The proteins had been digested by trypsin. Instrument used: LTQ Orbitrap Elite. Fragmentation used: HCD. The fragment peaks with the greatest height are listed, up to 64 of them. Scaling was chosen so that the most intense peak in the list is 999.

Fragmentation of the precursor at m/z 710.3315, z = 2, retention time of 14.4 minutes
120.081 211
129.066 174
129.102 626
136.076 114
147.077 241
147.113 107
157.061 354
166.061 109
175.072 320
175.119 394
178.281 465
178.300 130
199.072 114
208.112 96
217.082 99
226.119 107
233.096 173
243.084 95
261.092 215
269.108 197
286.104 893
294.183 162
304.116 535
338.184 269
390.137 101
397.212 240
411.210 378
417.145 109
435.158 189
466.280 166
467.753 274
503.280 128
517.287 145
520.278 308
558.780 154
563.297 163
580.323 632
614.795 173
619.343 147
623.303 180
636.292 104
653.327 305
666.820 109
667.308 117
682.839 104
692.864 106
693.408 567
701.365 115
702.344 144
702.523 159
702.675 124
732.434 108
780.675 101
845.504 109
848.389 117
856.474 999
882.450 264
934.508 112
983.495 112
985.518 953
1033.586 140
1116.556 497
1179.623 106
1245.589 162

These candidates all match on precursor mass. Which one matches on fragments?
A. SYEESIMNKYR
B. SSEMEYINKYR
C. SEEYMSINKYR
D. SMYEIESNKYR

The answer is B, SSEMEYINKYR. A count of matched b and y ions gives 5 for A, 15 for B, 7 for C and 5 for D.

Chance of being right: 99%
Fragment matches: y1 at 175.119; y2 at 338.184; y3 at 466.280; y4 at 580.323; y5 at 693.408; y6 at 856.474; y7 at 985.518; y8 at 1116.556; y8++ at 558.780; y9 at 1245.589; y9++ at 623.303; y10++ at 666.820; b2 at 175.072; b3 at 304.116; b4 at 435.158; y4-NH3 at 563.297; y9-NH3++ at 614.795; b2-H2O at 157.061; b3-H2O at 286.104; b4-H2O at 417.145; a2 at 147.077; SE-H2O internal at 199.072; SE internal at 217.082; EM-CO internal at 233.096; EM internal at 261.092; EME internal at 390.137; imm(Y) at 136.076